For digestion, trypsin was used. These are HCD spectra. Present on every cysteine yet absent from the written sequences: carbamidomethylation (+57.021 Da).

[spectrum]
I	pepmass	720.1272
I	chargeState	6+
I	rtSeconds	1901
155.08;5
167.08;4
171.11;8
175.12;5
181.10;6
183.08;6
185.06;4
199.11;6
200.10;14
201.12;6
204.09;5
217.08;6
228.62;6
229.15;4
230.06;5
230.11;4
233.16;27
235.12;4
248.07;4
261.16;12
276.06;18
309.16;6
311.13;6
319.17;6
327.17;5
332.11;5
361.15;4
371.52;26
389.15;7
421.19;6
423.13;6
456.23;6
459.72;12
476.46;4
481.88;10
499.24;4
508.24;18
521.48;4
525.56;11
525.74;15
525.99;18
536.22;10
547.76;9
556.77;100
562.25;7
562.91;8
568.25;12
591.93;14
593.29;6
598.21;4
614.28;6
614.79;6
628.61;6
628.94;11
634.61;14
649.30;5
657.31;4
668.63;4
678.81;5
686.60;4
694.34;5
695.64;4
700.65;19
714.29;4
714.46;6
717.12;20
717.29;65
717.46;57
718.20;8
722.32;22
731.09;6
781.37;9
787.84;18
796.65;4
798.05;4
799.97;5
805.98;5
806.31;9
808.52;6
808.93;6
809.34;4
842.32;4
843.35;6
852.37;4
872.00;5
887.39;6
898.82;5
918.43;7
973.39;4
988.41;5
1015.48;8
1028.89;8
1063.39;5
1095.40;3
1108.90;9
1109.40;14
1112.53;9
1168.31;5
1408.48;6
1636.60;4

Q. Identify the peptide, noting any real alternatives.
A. LFCDICDCFDLHDTEDCPTQAQMSEDPPHSTHHGSR
How sure: secure

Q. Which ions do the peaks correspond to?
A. 556.77 is y10++; 717.29 is p-NH3^6; 717.46 is p-NH3^6 M+1; 233.16 is a2; 371.52 is y10+++; 722.32 is y13++; 717.12 is p-H2O^6; 700.65 is y19+++; 787.84 is y14++; 276.06 is internal CD; 508.24 is y9++; 200.10 is internal QA; 591.93 is y16+++; 634.61 is y17+++; 1109.40 is b17++ M+1; 459.72 is y8++; 261.16 is b2; 568.25 is y15+++; 525.56 is y14+++; 536.22 is b4; 481.88 is y13+++; 781.37 is y7; 1108.90 is b17++; 1112.53 is y10; 547.76 is y10-H2O++; 1015.48 is y9; 171.11 is internal PT-CO; 1028.89 is b16++; 918.43 is y8; 389.15 is internal CDI; 199.11 is internal PT; 421.19 is b3; 843.35 is y15-NH3++; 181.10 is internal PT-H2O; 423.13 is internal FCD; 319.17 is y3; 309.16 is internal PTQ-H2O; 217.08 is internal DT; 614.79 is y11++ M+1; 456.23 is y4; 614.28 is y11++; 228.62 is y4++; 593.29 is y5; 887.39 is y16++; 332.11 is internal SED; 175.12 is y1; 649.30 is b5; 678.81 is y12++; 694.34 is y6; 327.17 is internal PTQ; 499.24 is y9-H2O++; 230.11 is internal TQ; 809.34 is b6; 235.12 is internal PH; 657.31 is internal PTQAQM; 248.07 is internal CD-CO